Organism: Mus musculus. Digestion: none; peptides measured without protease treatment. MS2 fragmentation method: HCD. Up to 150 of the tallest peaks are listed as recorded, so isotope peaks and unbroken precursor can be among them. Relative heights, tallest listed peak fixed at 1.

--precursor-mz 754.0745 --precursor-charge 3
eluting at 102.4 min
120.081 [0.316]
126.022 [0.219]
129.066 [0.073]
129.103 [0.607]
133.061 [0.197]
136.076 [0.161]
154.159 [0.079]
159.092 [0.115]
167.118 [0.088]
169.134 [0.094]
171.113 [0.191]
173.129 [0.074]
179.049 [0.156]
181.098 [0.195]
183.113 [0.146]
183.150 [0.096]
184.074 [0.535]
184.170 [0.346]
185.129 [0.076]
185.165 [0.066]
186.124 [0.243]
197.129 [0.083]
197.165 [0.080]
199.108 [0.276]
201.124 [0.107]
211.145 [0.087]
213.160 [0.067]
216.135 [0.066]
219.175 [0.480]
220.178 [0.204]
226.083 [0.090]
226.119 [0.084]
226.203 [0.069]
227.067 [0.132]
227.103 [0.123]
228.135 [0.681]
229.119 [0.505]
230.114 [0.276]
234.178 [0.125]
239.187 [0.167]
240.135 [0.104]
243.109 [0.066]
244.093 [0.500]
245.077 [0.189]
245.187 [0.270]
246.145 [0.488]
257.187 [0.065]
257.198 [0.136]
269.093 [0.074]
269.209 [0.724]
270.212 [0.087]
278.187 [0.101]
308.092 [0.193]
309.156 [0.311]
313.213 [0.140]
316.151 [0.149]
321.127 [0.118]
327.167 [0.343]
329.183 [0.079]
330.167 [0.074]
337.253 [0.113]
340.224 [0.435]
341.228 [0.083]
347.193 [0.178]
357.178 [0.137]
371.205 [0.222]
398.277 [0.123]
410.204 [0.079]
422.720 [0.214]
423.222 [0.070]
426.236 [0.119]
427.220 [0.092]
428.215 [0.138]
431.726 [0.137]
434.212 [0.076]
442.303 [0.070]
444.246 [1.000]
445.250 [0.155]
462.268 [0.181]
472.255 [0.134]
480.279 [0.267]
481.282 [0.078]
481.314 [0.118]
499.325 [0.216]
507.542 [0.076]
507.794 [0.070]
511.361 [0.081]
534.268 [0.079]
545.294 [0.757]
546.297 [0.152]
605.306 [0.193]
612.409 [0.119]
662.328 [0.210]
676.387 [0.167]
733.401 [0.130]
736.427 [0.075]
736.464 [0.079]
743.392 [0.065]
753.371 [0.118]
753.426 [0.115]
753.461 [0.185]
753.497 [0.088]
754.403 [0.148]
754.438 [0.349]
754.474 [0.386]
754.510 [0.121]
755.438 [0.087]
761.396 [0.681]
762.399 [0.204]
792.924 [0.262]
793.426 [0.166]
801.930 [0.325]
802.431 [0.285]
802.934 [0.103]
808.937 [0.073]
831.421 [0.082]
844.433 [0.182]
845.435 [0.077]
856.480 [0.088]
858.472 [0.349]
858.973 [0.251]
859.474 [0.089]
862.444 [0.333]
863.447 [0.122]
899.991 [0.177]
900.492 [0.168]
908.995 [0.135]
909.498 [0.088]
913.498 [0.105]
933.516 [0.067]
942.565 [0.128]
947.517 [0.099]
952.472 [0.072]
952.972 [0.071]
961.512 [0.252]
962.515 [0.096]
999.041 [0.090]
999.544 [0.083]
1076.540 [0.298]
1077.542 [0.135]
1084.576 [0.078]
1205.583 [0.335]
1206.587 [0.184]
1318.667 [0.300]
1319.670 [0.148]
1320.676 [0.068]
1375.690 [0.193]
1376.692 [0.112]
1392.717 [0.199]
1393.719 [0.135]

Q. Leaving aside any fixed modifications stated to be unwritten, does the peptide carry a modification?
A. Modifications to report: none.

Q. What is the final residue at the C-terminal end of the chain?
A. V, valine.

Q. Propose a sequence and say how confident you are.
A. RVDYAGVTVDELGKVLTPTQV
Conf.: 90%
Competing matches: none

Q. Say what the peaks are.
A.
mz,ion
246.145,y2
347.193,y3
444.246,y4
545.294,y5
942.565,y9
371.205,b3
534.268,b4
605.306,b5
662.328,b6
761.396,b7
862.444,b8
431.726,b8++
961.512,b9
1076.540,b10
1205.583,b11
1318.667,b12
1375.690,b13
801.930,b15++
858.472,b16++
908.995,b17++
228.135,y2-H2O
229.119,y2-NH3
329.183,y3-H2O
330.167,y3-NH3
426.236,y4-H2O
427.220,y4-NH3
120.081,b2-NH3++
743.392,b7-H2O
844.433,b8-H2O
422.720,b8-H2O++
472.255,b9-H2O++
792.924,b15-H2O++
899.991,b17-H2O++
999.041,b19-H2O++
733.401,a7
933.516,a9
309.156,int(PTQ-H2O)
316.151,int(TVD)
327.167,int(PTQ)
398.277,int(LGKV)
428.215,int(TPTQ)
442.303,int(KVLT)
136.076,Y immonium
423.222,b8-H2O++ isotope
445.250,y4 isotope
546.297,y5 isotope
762.399,b7 isotope
793.426,b15-H2O++ isotope
802.431,b15++ isotope
802.934,b15++ 2nd isotope
845.435,b8-H2O isotope
858.973,b16++ isotope
859.474,b16++ 2nd isotope
863.447,b8 isotope
900.492,b17-H2O++ isotope
909.498,b17++ isotope
962.515,b9 isotope
999.544,b19-H2O++ isotope
1077.542,b10 isotope
1206.587,b11 isotope
1319.670,b12 isotope
1320.676,b12 2nd isotope
1376.692,b13 isotope